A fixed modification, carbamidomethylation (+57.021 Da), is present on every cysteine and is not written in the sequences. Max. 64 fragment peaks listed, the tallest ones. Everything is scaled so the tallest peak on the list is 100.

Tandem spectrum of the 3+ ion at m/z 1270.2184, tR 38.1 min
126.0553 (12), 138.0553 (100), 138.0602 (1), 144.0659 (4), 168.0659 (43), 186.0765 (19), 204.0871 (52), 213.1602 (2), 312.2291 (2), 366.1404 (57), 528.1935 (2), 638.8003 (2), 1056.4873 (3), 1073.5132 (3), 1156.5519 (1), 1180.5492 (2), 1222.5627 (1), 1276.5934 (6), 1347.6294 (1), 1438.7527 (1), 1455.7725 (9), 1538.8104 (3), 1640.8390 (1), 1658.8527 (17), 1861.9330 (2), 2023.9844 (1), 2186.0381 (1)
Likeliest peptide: VLVAPPSEEAN[Glycan:HexNAc6Hex7]TTK (high, 90%)
Monoisotopic mass: 3807.6077 Da
Matched intensity: 91%
Bond coverage: 3 of 13
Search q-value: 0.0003
From protein: Excitatory amino acid transporter 2 (Slc1a2, P43006)
Location: 195-208
Taxon: Mus musculus
Observed mass: 3807.633 Da
Order not fixed by the main ion series: V1-L2, P5-K14
Fragment annotation: 138.06 [HexNAc fragment oxonium] | 144.07 [HexNAc fragment oxonium] | 168.07 [HexNAc-2H2O oxonium] | 186.08 [HexNAc-H2O oxonium] | 204.09 [HexNAc oxonium] | 213.16 [b2] | 312.23 [b3] | 366.14 [HexHexNAc oxonium] | 528.19 [Hex2HexNAc oxonium] | 1056.49 [y10-NH3] | 1073.51 [y10] | 1455.77 [Y0] | 1658.85 [Y1] | 1861.93 [Y2] | 2023.98 [Y3] | 2186.04 [Y4]

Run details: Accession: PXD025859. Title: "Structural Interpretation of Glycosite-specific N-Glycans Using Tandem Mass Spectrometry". The proteins were cleaved with trypsin. The mass spectrometer used was Orbitrap Fusion Lumos, with HCD as the fragmentation method.